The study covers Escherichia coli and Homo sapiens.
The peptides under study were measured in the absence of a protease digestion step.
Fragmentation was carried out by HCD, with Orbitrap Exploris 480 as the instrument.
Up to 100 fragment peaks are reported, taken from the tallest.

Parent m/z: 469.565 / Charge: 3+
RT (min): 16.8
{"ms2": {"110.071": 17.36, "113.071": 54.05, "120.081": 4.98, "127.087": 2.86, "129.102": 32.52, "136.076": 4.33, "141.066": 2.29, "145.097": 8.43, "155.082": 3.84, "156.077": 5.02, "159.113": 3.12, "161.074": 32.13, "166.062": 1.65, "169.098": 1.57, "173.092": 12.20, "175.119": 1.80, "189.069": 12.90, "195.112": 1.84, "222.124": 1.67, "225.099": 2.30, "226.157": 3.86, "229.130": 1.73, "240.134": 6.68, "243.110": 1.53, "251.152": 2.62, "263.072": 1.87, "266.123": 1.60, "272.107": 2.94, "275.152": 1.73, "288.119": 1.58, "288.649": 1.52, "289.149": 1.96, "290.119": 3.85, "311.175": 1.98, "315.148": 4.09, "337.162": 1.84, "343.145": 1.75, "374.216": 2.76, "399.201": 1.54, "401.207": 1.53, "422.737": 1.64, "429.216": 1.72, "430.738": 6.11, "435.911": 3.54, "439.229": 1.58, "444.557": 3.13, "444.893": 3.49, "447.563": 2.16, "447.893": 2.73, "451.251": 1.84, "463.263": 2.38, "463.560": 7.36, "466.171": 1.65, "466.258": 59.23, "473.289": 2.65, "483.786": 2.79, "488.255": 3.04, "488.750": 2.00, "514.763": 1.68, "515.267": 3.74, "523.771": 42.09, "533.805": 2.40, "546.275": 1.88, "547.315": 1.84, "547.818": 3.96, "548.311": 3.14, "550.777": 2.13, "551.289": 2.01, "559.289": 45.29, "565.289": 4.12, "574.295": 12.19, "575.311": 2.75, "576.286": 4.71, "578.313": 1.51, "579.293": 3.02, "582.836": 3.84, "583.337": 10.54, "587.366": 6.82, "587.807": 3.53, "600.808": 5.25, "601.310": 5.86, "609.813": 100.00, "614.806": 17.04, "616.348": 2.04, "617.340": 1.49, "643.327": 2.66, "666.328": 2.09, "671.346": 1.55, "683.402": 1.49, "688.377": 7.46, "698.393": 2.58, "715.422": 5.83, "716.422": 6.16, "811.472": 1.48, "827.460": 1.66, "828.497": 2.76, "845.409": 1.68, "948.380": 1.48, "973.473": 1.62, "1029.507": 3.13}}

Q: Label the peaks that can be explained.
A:
374.216 → y3 +QRA
473.289 → y4 +V
688.377 → y6 +SQ
422.737 → y7^2 +R
466.258 → y8^2 +S
523.771 → y9^2 +D
559.289 → y10^2 +A
609.813 → y11^2 +T
189.069 → b2 +GM
290.119 → b3 +T
229.130 → y2-17
671.346 → y6-17
1029.507 → y9-17
514.763 → y9-18^2
550.777 → y10-17^2
600.808 → y11-18^2
666.328 → y12-18^2
272.107 → b3-18
343.145 → b4-18
161.074 → a2
463.560 → prec-18^3
145.097 → int. TA-28
155.082 → int. TA-18
173.092 → int. TA
288.119 → int. TAD
601.310 → y11-18^2 iso1

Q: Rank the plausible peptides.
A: GMTADSRSQVQRA, probability 99%

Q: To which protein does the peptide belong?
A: Proteasome subunit alpha type-6 (PSMA6, P60900, Homo sapiens), residues 82 to 94.